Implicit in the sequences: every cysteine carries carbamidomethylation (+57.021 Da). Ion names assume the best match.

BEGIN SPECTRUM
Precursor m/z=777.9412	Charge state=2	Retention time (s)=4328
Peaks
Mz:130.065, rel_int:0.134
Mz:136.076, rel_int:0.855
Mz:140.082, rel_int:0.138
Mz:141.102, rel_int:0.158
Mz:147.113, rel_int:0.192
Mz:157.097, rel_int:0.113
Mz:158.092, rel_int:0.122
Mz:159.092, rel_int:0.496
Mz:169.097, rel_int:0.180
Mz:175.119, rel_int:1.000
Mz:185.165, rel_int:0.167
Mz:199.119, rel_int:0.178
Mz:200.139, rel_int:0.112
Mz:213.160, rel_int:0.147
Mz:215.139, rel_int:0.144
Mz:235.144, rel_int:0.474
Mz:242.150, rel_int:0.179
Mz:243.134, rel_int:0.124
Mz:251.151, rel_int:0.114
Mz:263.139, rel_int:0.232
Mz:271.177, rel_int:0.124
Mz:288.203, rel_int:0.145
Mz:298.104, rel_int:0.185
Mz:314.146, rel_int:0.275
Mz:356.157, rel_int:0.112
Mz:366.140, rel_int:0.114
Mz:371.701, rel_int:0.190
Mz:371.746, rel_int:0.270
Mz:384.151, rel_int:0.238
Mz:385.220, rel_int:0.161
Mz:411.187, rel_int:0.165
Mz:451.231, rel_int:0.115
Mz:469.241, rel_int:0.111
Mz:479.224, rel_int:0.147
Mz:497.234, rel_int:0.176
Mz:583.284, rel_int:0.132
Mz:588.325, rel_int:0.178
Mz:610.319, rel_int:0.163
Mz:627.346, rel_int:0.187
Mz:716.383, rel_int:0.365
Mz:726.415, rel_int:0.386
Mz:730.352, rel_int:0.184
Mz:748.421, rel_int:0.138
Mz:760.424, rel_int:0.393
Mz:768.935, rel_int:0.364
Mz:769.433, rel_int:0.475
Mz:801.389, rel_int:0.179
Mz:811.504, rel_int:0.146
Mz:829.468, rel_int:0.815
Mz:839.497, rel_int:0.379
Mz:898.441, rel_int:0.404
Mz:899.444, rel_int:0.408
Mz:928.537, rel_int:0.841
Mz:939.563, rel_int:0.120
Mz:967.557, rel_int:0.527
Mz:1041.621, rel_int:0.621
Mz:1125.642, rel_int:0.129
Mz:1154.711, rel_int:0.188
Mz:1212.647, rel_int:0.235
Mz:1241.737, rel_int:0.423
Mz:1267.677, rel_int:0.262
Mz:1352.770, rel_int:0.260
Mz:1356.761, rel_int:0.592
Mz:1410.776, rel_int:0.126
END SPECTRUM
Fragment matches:
y1 175.12
y7 928.54
y6 829.47
y8 1041.62
y11 1356.76
b8 967.56
imm W 159.09
parent-NH3 2+ 769.43
y10 1241.74
b6 726.42
b7 839.50
y5 716.38
parent-H2O 2+ 768.94
b2 314.15
b10 1267.68
b3-NH3 384.15
y9 1154.71
b5 627.35
IQ internal 242.15
b1 199.12
y4 588.33
b4-NH3 497.23
LV-CO internal 185.17
b5-NH3 610.32
y3-NH3 385.22
LV internal 213.16
a7 811.50
y2 288.20
y2-NH3 271.18
y1-NH3 158.09
a8 939.56
Possible peptides:
1. [Acetyl]-RDSLLVIQWNIR (confidence 99%)
PTMs: acetylation on the N-terminus
Precursor mass error: +0.0 ppm
Share of listed intensity explained: 60%
Cleavages seen: 10 of 11

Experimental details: Source organism: Homo sapiens. Experimental condition: clinical group: histologically normal; time: fetal; material: heart; extract: SDS-PAGE gel protein fractionation; method: gel fractionation, LTQ Orbitrap Velos; fraction: 06. The proteins underwent trypsin digestion. Precursors were fragmented using HCD.